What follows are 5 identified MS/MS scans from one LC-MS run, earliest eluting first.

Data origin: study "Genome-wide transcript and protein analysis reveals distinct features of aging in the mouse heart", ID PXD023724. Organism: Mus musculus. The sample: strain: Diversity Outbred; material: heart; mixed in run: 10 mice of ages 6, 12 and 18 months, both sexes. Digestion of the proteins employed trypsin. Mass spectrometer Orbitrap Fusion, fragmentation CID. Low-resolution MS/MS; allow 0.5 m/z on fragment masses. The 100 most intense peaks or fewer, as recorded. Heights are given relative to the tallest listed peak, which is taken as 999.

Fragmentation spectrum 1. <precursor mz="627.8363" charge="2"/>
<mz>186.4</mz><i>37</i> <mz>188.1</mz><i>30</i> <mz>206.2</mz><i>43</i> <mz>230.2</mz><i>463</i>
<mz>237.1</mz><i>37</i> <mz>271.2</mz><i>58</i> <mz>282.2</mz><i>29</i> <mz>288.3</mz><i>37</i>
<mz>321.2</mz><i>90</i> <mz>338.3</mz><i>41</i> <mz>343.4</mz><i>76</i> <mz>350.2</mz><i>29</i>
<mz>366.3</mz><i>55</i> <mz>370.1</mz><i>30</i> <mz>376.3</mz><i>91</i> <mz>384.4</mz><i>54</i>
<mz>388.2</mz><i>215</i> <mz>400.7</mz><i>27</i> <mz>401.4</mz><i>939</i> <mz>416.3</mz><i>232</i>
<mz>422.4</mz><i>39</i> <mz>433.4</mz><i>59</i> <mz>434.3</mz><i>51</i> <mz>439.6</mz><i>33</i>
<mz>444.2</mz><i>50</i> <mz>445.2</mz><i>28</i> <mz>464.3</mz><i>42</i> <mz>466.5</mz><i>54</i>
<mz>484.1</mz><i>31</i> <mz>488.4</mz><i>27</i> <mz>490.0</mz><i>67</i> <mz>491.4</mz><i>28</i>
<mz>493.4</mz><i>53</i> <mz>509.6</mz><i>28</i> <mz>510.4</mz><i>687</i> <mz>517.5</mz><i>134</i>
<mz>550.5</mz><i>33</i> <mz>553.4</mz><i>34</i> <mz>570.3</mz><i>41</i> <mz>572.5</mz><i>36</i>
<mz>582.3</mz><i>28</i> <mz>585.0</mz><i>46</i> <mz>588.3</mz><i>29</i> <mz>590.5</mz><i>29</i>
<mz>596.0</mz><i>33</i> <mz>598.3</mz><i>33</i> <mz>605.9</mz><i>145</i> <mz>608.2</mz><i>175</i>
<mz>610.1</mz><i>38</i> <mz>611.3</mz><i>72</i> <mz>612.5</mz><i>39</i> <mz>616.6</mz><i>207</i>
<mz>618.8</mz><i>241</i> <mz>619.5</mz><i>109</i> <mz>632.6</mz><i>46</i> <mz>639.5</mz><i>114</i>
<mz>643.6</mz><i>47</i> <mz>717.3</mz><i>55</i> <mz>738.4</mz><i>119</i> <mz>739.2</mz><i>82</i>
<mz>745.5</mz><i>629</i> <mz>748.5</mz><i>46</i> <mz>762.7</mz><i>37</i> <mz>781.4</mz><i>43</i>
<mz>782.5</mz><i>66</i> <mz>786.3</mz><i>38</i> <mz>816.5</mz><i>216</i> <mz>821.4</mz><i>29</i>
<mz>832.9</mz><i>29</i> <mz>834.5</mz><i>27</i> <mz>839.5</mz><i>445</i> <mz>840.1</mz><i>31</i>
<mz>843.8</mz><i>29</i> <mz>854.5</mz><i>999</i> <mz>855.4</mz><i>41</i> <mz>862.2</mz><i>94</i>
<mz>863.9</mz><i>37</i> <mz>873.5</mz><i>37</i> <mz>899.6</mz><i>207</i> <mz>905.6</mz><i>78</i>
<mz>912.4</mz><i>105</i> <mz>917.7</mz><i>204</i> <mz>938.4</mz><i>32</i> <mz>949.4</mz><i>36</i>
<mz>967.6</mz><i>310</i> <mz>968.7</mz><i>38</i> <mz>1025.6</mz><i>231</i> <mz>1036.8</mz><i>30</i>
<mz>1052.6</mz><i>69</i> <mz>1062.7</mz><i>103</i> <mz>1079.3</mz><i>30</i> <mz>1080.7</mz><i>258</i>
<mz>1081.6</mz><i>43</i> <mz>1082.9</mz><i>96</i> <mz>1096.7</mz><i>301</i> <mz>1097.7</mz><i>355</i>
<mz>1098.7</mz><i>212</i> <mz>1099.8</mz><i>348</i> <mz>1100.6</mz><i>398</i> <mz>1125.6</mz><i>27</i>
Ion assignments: 338.3: y2+ +YR | 510.4: y4+ +AT | 639.5: y5+ +E | 738.4: y6+ +V | 839.5: y7+ +T | 416.3: b1+ +(tmt)-W | 517.5: b2+ +T | 616.6: b3+ +V | 745.5: b4+ +E | 816.5: b5+ +A | 917.7: b6+ +T | 1080.7: b7+ +Y | 321.2: y2-NH3+ | 899.6: b6-H2O+ | 388.2: a1+ | 618.8: prec-H2O++ | 1081.6: b7+ isotope
Putative IDs:
- (tmt)-WTVEATYR, very strong
Bonds covered: 7 of 7 | Measured neutral mass: 1253.658 Da

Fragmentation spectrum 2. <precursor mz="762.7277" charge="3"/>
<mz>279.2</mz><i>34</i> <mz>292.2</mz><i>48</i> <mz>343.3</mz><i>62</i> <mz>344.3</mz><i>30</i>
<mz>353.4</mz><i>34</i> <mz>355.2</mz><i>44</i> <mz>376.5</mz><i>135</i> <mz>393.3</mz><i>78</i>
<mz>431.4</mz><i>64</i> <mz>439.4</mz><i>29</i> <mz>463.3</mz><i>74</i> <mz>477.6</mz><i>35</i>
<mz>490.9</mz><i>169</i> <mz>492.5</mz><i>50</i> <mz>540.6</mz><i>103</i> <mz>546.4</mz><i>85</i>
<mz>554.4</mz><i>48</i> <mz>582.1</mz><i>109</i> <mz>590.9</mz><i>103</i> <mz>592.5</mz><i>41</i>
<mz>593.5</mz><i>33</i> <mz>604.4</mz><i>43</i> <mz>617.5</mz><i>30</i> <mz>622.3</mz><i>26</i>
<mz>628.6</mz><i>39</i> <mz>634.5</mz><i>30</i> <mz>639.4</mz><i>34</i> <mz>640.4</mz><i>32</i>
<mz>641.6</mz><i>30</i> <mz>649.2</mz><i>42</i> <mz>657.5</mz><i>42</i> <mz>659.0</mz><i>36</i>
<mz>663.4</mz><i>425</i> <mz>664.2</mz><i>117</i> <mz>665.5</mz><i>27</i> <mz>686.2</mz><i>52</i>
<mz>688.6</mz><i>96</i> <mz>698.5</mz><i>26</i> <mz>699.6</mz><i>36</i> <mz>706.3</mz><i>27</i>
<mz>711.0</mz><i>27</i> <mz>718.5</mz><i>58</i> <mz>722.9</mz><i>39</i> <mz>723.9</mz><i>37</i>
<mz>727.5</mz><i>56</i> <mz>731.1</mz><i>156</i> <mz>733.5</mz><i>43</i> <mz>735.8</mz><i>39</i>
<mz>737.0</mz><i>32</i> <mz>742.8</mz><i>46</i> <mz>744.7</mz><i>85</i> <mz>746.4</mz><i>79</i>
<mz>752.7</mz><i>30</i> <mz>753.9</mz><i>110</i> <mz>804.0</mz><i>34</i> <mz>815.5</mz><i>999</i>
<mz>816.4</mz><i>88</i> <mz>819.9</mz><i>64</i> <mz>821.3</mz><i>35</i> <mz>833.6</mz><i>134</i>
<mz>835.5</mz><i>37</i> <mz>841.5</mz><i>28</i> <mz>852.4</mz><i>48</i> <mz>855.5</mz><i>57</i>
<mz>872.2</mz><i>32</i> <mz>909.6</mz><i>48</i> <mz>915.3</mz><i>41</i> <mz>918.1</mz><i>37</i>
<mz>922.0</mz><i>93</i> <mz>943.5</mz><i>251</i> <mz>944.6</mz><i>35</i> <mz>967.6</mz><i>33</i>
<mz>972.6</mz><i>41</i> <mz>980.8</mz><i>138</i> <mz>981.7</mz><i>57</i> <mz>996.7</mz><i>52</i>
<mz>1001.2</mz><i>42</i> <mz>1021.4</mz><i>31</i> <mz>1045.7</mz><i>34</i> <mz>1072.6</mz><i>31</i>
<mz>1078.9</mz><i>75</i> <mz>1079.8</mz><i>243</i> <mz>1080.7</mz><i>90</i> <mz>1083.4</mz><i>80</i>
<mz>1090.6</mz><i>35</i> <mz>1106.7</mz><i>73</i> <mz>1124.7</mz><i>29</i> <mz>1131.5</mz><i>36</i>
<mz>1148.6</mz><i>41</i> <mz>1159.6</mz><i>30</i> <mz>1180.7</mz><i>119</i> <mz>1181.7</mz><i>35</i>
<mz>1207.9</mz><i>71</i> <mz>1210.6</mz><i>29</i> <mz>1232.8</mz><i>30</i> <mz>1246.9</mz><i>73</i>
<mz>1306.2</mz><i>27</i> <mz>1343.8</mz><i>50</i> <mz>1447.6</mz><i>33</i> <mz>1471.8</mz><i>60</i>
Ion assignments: 431.4: y3+ +QQR | 546.4: y4+ +D | 617.5: y5+ +A | 815.5: y7+ +PT | 943.5: y8+ +Q | 1106.7: y9+ +Y | 604.4: y10++ +T | 833.6: b6+ | 980.8: b7+ +F | 490.9: b7++ | 1079.8: b8+ +V | 540.6: b8++ | 1180.7: b9+ +T | 590.9: b9++ | 1343.8: b10+ +Y | 1471.8: b11+ +Q | 835.5: b13++ +PT | 582.1: b9-H2O++ | 663.4: b10-H2O++ | 816.4: y7+ isotope | 944.6: y8+ isotope | 981.7: b7+ isotope | 1080.7: b8+ isotope | 1181.7: b9+ isotope
Putative IDs:
- (tmt)-FVSGNVFVTYQPTADQQR, very strong
Bonds covered: 9 of 17 | Measured neutral mass: 2285.161 Da

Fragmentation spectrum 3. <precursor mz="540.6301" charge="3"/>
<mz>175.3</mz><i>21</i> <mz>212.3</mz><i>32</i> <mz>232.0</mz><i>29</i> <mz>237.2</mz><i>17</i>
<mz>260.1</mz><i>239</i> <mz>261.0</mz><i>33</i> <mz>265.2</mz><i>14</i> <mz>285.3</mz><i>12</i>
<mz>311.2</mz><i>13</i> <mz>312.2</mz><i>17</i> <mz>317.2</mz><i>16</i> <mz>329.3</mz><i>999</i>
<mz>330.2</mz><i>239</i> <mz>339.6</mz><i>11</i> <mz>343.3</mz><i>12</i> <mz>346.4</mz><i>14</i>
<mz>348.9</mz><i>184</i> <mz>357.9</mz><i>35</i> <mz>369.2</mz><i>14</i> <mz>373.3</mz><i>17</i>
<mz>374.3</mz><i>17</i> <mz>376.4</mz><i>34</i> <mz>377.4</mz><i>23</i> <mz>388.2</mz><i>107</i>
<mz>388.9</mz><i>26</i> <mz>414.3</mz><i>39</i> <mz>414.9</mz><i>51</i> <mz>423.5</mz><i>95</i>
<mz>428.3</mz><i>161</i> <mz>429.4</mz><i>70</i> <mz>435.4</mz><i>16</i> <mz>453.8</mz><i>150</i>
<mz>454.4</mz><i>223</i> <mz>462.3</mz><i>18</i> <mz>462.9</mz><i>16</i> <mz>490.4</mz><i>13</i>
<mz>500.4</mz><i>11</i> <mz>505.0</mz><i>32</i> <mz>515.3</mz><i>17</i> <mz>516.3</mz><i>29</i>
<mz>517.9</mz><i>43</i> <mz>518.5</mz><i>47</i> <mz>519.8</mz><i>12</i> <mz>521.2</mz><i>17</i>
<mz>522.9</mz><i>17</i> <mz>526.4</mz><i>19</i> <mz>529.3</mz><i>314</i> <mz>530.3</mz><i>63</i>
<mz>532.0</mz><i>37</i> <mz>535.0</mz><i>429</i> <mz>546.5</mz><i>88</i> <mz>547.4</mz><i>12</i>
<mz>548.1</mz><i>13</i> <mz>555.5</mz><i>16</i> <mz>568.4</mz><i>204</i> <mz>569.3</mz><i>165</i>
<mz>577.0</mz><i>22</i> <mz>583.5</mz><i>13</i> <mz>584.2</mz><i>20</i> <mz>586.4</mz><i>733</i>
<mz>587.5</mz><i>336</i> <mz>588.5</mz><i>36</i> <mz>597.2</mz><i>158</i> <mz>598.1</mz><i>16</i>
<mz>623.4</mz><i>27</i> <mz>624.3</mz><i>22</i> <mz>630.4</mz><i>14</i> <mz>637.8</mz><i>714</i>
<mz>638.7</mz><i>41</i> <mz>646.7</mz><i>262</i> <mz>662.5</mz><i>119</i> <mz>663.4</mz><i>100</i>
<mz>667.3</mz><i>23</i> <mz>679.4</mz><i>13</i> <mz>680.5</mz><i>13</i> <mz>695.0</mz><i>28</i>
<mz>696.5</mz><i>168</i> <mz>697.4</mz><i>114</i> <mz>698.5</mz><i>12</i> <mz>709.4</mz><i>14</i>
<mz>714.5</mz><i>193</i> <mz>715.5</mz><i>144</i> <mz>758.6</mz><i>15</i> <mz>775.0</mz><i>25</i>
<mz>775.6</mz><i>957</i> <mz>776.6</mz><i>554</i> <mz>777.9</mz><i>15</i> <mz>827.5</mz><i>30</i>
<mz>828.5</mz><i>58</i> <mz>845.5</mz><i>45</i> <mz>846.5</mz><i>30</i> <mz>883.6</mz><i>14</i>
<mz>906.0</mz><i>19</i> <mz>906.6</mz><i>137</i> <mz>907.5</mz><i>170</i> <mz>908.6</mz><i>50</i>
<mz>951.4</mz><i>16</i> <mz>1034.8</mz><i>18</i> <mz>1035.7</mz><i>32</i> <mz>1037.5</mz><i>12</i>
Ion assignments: 175.3: y1+ +R | 428.3: y4+ +VPG | 529.3: y5+ +T | 586.4: y6+ +G | 714.5: y7+ +Q | 357.9: y7++ | 845.5: y8+ +M | 423.5: y8++ | 662.5: b4+ | 775.6: b5+ +I | 906.6: b6+ +M | 453.8: b6++ | 517.9: b7++ +Q | 546.5: b8++ +G | 597.2: b9++ +T | 695.0: b11++ +VP | 348.9: y7-H2O++ | 414.3: y8-H2O++ | 329.3: y3+ or b1+ | 646.7: b10++ or y12++ | 535.0: prec-H2O+++ | 530.3: y5+ isotope | 587.5: y6+ isotope | 776.6: b5+ isotope | 846.5: y8+ isotope
Putative IDs:
- (tmt)-VADFIMQGTVPGR, very strong
Bonds covered: 8 of 12 | Measured neutral mass: 1618.868 Da

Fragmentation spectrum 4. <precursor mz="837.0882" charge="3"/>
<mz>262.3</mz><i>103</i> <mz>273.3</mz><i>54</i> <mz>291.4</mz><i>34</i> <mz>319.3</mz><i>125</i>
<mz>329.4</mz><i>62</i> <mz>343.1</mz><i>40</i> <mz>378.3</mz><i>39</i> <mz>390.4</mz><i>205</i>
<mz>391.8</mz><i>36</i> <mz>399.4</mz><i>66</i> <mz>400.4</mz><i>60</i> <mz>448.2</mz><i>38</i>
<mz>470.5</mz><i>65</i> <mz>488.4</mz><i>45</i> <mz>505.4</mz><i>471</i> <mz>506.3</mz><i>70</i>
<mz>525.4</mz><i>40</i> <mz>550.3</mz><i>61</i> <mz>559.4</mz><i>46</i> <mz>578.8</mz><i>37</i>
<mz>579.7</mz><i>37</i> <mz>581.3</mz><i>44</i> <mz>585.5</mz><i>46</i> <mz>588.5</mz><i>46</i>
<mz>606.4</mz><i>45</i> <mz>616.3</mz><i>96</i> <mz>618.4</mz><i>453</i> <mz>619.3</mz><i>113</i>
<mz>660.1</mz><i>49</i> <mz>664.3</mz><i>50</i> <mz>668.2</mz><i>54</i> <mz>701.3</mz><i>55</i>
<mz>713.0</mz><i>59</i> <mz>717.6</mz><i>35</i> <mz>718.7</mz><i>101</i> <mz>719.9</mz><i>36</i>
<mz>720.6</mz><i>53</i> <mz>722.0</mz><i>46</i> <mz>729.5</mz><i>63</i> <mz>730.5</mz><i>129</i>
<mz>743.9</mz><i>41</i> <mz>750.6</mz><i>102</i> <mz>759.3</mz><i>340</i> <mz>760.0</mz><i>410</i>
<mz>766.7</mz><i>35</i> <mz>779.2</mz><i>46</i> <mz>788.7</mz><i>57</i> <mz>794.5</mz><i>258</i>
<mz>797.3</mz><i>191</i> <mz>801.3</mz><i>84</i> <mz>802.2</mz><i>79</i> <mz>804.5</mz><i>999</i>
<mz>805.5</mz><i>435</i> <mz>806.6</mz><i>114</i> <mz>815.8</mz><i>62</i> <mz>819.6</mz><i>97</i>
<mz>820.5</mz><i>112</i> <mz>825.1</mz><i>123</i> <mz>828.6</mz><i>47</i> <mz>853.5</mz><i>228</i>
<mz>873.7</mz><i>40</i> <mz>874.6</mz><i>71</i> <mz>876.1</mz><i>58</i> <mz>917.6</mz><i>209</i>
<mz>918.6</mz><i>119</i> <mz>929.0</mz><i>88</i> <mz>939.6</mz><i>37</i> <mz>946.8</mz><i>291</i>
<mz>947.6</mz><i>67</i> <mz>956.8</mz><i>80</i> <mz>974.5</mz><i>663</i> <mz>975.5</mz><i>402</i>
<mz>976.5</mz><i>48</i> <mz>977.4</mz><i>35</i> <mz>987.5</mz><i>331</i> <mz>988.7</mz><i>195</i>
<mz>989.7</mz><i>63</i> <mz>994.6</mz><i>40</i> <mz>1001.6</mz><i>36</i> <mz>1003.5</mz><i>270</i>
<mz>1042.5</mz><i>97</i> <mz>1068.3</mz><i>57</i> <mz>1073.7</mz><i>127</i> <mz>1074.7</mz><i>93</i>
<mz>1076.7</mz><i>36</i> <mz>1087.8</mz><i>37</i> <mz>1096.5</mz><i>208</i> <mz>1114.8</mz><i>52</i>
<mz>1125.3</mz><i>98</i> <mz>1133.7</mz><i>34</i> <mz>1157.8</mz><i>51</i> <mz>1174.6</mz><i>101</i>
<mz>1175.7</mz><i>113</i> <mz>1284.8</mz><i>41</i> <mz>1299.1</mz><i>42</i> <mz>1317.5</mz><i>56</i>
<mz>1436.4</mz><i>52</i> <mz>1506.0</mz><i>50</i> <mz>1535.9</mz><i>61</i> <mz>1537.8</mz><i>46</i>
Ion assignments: 262.3: y2+ +SR | 319.3: y3+ +G | 390.4: y4+ +A | 505.4: y5+ +D | 618.4: y6+ +I | 804.5: y7+ +W | 917.6: y8+ +L | 974.5: y9+ +G | 1073.7: y10+ +V | 1174.6: y11+ +T | 718.7: y13++ +TC(cam) | 329.4: b1+ +(tmt)-V | 616.3: b4+ +ASE | 730.5: b5+ +N | 874.6: b7+ +SG | 987.5: b8+ +L | 1175.7: b10+ +ST | 1535.9: b13+ +C(cam)TV | 797.3: b14++ +G | 853.5: b15++ +L | 946.8: b16++ +W | 1096.5: b19++ +IDA | 759.3: b13-H2O++ | 506.3: y5+ isotope | 619.3: y6+ isotope | 805.5: y7+ isotope | 918.6: y8+ isotope | 975.5: y9+ isotope | 988.7: b8+ isotope
Putative IDs:
- (tmt)-VASENSGLSTC(cam)TVGLWIDAGSR, very strong
Bonds covered: 17 of 21 | Measured neutral mass: 2508.243 Da

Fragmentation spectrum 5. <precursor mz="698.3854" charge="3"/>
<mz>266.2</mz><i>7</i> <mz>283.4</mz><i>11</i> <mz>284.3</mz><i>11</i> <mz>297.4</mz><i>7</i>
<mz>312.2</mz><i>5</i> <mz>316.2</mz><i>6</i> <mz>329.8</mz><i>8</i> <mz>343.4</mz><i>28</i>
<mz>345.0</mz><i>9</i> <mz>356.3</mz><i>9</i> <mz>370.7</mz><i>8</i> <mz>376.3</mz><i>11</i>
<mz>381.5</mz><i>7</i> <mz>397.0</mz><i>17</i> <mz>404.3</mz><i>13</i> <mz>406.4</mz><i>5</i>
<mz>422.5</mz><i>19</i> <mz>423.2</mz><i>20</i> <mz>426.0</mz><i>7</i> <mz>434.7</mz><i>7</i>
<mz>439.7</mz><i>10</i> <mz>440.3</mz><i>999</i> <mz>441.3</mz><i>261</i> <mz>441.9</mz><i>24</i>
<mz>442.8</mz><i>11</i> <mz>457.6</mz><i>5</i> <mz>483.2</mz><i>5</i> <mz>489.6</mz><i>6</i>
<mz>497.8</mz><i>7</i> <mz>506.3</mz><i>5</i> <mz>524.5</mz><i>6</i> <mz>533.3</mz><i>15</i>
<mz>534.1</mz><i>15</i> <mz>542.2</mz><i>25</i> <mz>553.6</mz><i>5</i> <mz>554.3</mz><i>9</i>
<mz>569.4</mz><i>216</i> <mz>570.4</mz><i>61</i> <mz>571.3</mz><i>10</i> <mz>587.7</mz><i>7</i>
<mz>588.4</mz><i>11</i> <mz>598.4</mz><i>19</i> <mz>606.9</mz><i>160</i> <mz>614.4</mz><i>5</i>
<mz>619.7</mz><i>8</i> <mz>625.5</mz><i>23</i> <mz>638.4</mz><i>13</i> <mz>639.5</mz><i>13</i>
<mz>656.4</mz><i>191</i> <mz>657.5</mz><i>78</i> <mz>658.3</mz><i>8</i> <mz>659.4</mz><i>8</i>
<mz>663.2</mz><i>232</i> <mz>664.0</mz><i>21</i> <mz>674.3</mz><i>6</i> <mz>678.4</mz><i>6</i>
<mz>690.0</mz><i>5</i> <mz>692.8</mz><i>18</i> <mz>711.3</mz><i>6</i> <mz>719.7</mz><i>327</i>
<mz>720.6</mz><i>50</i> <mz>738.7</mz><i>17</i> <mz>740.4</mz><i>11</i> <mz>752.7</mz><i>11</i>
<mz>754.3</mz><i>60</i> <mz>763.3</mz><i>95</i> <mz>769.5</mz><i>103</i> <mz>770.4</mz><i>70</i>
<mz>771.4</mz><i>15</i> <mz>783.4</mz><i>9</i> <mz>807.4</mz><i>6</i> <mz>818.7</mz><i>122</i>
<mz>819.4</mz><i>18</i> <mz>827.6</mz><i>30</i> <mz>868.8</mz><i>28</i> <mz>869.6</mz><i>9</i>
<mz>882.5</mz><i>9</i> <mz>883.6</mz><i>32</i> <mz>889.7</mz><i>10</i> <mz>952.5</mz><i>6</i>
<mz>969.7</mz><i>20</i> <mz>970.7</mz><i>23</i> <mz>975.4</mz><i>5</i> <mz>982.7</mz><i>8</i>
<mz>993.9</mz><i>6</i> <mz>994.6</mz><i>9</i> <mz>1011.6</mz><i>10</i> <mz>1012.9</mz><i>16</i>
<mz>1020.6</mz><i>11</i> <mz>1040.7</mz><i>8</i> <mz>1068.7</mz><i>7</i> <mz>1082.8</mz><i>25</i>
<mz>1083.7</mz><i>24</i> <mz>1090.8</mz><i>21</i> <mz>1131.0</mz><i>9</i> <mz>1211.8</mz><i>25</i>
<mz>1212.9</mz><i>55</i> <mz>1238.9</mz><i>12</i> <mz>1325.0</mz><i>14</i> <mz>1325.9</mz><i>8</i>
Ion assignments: 440.3: y4+ | 569.4: y5+ +E | 656.4: y6+ +S | 769.5: y7+ +L | 441.9: y8++ +L | 625.5: b4+ | 868.8: b6+ +NE | 969.7: b7+ +T | 1082.8: b8+ +L | 542.2: b8++ | 1211.8: b9+ +E | 663.2: b10++ +L | 719.7: b11++ +L | 763.3: b12++ +S | 818.7: b13-H2O++ or y15-H2O++ | 441.3: y4+ isotope | 570.4: y5+ isotope | 657.5: y6+ isotope
Putative IDs:
- (tmt)-LPNANETLELLSEPPAR, very strong
Bonds covered: 9 of 16 | Measured neutral mass: 2092.134 Da